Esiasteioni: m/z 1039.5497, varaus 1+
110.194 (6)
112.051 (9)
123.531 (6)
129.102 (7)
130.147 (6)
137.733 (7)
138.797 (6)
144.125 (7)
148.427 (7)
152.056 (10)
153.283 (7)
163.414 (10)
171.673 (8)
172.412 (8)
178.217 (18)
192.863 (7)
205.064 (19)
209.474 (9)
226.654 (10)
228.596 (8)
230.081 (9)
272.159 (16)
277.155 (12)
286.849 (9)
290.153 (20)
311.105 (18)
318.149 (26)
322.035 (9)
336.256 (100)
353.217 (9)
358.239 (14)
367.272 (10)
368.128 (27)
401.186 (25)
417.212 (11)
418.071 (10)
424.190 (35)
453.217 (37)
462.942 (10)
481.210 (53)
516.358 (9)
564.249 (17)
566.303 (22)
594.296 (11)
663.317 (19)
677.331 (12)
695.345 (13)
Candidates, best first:
- IYM(ox)GITVNL (prob. 99%)
Modifications: oxidation on M3; Formula: C47H78N10O14S; Monoisotopic mass: 1038.5420 Da; Share of listed intensity explained: 28%; Precursor neutral mass: 1038.542 Da
Peak assignments:
* 277.155 = b2
* 417.212 = b4-CH4SO
* 424.190 = b3
* 453.217 = a4
* 481.210 = b4
* 566.303 = a5
* 594.296 = b5
* 677.331 = b6-H2O
* 695.345 = b6

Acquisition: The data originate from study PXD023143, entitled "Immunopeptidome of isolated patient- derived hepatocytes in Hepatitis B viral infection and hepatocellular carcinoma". The sample material stems from Homo sapiens. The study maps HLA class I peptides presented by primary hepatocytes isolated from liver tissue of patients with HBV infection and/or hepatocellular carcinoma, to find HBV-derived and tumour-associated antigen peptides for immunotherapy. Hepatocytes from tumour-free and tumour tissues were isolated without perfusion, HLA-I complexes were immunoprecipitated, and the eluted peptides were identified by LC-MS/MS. These peptides were analyzed without prior protease digestion. Tandem mass spectra were obtained on Orbitrap Fusion Lumos by means of HCD fragmentation.